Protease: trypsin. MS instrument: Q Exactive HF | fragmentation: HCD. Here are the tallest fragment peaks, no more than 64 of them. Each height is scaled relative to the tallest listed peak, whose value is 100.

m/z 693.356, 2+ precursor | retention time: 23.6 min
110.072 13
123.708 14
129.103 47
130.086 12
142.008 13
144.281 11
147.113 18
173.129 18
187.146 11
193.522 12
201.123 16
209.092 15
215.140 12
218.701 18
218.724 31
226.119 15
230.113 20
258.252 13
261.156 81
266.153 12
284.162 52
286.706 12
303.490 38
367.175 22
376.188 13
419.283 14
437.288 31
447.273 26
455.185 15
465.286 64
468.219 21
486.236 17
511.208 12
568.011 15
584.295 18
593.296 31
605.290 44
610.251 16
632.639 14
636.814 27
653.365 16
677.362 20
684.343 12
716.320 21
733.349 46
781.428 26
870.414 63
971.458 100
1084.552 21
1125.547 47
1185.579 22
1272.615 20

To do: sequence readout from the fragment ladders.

The 2+ precursor at m/z 693.356 corresponds to a neutral mass of 1384.697 Da.

The y series is read from the C-terminus and starts from water plus a proton (19.018):
y1 147.113: +128.095 = K
y2 261.156: +114.043 = N
y3 376.188: +115.032 = D
y5 605.290: +229.102 = a gap that could be Q + T
y6 733.349: +128.059 = Q
y7 870.414: +137.065 = H
y8 971.458: +101.044 = T
y9 1084.552: +113.094 = L/I
y11 1272.615: +188.063 = a gap that could be G + M, or S + T
From the last y ion up to MH+: 113.09 = L/I

The b ions, taken from the N-terminus, build up from a proton (1.007):
b2 201.123: +200.116 = a gap that could be L/I + S, or T + V
b? 653.365: +452.242 = a gap, not read here
b? 781.428: +128.063 = Q
b? 1125.547: +344.119 = a gap, not read here
Between the last b ion and the whole peptide (MH+ - H2O): 242.15 = a gap that could be K + N

Given the precursor mass, the b ion at 201.123 and the y ion at 1272.615 break bonds that are 87.03 apart: S
Given the precursor mass, the b ion at 201.123 and the y ion at 1084.552 break bonds that are 101.04 apart: T

So far the sequence reads LSTLTHQ(229.102 Da)DNK, with masses in place of the unread parts. L = Leu or Ile.

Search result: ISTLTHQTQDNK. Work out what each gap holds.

Gap 229.102 -> TQ (229.106)
Whole peptide: calculated 1384.695 Da, measured 1384.697.

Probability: 99%
Labelled peaks: {"y1 +K": 147.113, "y2 +N": 261.156, "y3 +D": 376.188, "y5 +TQ": 605.290, "y6 +Q": 733.349, "y6++": 367.175, "y7 +H": 870.414, "y8 +T": 971.458, "y8++": 486.236, "y9 +L": 1084.552, "y10 +T": 1185.579, "y10++": 593.296, "y11 +S": 1272.615, "y11++": 636.814, "b2 +IS": 201.123, "b6": 653.365, "b7 +Q": 781.428, "b10 +TQD": 1125.547, "y1-H2O": 129.103, "y1-NH3": 130.086, "y6-NH3": 716.320, "y10-H2O++": 584.295, "b3-H2O": 284.162, "a2": 173.129, "precursor-H2O++": 684.343, "internal-TL-CO": 187.146, "internal-TL": 215.140, "internal-QT": 230.113, "internal-THQT": 468.219, "immonium H": 110.072}